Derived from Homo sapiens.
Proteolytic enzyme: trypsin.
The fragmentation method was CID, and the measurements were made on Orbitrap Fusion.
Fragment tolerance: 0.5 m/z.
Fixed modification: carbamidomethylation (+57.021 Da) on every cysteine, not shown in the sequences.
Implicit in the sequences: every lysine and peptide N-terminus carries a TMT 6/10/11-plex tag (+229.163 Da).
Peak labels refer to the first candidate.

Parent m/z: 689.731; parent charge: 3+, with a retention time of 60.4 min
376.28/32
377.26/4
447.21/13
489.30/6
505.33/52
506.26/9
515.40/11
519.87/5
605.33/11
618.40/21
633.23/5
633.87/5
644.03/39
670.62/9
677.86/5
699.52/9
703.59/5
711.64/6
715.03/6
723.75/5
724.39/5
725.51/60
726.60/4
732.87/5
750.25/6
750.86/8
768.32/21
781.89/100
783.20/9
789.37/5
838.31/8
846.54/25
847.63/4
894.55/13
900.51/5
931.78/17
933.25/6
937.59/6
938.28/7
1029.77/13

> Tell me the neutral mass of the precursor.
2066.171 Da = 3 × (m/z − 1.00728).

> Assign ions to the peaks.
y1 376.28 | y2 505.33 | y3 618.40 | y6++ 519.87 | b3 605.33 | b7 1029.77 | b7++ 515.40 | b9++ 644.03 | b10++ 725.51 | b12++ 846.54 | b11++ or y11++ 781.89 | y1 iso1 377.26

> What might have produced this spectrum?
YLVPDLVQEYIEK
Confidence: 0.99

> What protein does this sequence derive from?
Nicotinamide/nicotinic acid mononucleotide adenylyltransferase 1 (NMNAT1, Q9HAN9), residues 238 to 250.

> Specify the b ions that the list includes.
b3, b7, b9, b10 and b12.

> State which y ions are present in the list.
y1, y2, y3 and y6.